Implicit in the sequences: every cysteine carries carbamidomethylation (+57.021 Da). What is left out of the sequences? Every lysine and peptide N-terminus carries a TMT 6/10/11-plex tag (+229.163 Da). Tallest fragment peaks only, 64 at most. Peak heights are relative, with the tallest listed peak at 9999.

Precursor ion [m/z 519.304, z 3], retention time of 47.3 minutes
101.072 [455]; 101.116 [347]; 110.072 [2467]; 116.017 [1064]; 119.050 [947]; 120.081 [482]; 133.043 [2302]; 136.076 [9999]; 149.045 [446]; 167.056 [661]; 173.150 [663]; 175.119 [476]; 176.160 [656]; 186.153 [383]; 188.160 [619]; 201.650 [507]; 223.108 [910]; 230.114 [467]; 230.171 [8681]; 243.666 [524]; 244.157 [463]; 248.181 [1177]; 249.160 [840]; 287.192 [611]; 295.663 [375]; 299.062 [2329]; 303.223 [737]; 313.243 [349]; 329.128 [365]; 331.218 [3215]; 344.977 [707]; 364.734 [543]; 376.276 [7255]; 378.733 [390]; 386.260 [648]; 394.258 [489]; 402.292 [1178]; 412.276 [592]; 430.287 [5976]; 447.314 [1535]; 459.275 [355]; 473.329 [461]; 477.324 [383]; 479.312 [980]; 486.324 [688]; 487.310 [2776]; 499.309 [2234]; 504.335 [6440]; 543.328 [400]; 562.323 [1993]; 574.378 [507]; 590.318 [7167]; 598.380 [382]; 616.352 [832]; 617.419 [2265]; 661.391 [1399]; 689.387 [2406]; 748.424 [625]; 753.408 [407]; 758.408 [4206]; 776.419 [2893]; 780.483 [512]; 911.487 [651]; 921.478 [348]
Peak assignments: immonium Y (136.076), whole tag (230.171), y1 (376.276), b3 (590.318), y2 (504.335), b2 (430.287), b5-H2O (758.408), b1 (331.218), b5 (776.419), y2-NH3 (487.310), b4 (689.387), immonium C(cam) (133.043), y3 (617.419), a3 (562.323), a4 (661.391), a2 (402.292), a1 (303.223), y2-H2O (486.324), a5 (748.424), b2-H2O (412.276), y4 (780.483), y2-NH3²⁺ (244.157), immonium Q (101.072), b6-H2O (921.478)
Rank 1: TVCVSYLQK, probability 0.99
Modifications: only the fixed ones | Share of listed intensity explained: 72% | Cleavages seen: 8 of 8 | From protein: Kelch-like protein 41 (Klhl41, A2AUC9) | Protein positions: 120-128 | Precursor neutral mass: 1554.890 Da | Peptide ends: one end was not made by the enzyme | Order not shown by the fragments: none

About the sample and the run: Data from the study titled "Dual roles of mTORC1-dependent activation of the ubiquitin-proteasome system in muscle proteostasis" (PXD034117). The biological material was derived from Mus musculus. Conditions of this sample: material: skeletal muscle. The digestion used trypsin. Instrument of acquisition: Q Exactive HF.